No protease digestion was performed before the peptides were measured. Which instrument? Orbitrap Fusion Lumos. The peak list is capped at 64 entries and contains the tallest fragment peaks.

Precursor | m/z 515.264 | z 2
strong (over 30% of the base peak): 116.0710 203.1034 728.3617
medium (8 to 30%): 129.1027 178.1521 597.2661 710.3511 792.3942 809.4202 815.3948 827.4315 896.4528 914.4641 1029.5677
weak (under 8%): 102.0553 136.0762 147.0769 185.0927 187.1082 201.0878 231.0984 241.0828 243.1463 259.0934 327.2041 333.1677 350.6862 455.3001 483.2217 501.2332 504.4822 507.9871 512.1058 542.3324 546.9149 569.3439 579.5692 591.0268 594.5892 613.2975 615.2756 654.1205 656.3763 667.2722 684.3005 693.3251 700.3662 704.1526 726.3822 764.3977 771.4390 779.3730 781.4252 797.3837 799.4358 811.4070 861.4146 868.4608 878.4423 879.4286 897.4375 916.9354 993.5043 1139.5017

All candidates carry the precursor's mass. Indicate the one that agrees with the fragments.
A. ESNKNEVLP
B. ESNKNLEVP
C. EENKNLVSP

C
Matched b and y ions: 2 for A, 3 for B and 9 for C.

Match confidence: confident, 99%
Labelled peaks: a1 (102.0553), y1 (116.0710), y2-H2O (185.0927), internal-VS (187.1082), y2 (203.1034), a2 (231.0984), b2-H2O (241.0828), internal-NK (243.1463), b2 (259.0934), internal-NLV (327.2041), internal-KNLV (455.3001), b4-H2O (483.2217), b4 (501.2332), b5-H2O (597.2661), b5 (615.2756), a6 (700.3662), b6-H2O (710.3511), b6 (728.3617), y7 (771.4390), a7 (799.4358), b7-H2O (809.4202), b7 (827.4315), b8-H2O (896.4528), b8-NH3 (897.4375), b8 (914.4641)